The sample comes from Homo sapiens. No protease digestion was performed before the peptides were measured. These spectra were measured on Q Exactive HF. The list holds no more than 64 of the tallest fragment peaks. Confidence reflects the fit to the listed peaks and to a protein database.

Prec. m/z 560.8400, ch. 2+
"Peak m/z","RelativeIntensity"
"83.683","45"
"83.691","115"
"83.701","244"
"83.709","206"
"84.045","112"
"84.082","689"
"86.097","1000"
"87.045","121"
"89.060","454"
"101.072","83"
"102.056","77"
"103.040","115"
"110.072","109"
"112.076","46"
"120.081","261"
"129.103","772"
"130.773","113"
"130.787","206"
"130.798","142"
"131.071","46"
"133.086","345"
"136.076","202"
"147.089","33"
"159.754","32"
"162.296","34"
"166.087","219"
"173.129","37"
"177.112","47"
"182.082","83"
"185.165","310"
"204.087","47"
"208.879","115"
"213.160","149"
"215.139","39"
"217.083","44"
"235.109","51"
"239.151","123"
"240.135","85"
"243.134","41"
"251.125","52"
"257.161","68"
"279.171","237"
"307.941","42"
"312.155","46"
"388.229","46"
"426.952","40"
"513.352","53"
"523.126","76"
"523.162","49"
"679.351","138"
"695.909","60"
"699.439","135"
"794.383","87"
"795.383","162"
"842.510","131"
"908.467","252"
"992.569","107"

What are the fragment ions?
y1 +F (166.087) | y2 +L (279.171) | b2 +KQ (257.161) | b4 +KK (513.352) | b7 +ISE (842.510) | b2-18 (239.151) | b2-17 (240.135) | immonium E-18 (84.045) | immonium K-17 (84.082) | immonium L/I (86.097) | immonium Q (101.072) | immonium E (102.056) | immonium F (120.081)

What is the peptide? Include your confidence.
KQKKISELF
Confidence: 99%
Runners-up: none

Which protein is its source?
DNA polymerase epsilon catalytic subunit A (POLE, Q07864), residues 1179 to 1187.

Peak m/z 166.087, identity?
m/z 166.087, ion y1, the last residue (F), charge 1+.